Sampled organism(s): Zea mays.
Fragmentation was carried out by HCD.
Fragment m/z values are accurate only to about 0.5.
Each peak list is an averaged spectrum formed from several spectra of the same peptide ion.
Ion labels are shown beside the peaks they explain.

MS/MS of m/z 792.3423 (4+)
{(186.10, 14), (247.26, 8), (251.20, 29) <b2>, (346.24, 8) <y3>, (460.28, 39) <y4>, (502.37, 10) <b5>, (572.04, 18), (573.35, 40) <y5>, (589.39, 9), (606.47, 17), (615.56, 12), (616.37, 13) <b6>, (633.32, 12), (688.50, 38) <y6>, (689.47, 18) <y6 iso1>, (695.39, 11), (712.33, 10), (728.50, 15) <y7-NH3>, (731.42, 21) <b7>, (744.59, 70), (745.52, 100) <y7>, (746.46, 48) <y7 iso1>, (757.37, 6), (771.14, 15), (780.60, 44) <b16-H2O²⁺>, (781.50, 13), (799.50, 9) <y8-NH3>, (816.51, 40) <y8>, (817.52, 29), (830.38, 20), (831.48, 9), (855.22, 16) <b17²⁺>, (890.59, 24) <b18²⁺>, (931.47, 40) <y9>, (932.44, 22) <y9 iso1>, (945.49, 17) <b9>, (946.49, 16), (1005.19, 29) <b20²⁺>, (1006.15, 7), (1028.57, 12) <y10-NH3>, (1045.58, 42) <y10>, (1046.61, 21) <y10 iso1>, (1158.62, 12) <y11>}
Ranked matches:
* LHGGHNDVDNTSEGGSMANDLNDAGDINNGR (0.99)
Chemical formula: C123H192N44O53S
Monoisotopic mass: 3165.3402 Da
Share of listed intensity explained: 71%
Bond coverage: 16 of 30
Stretches of unproven order: L1-H2, G3-H5, V8-D9, N10-M17, N19-D20, N29-R31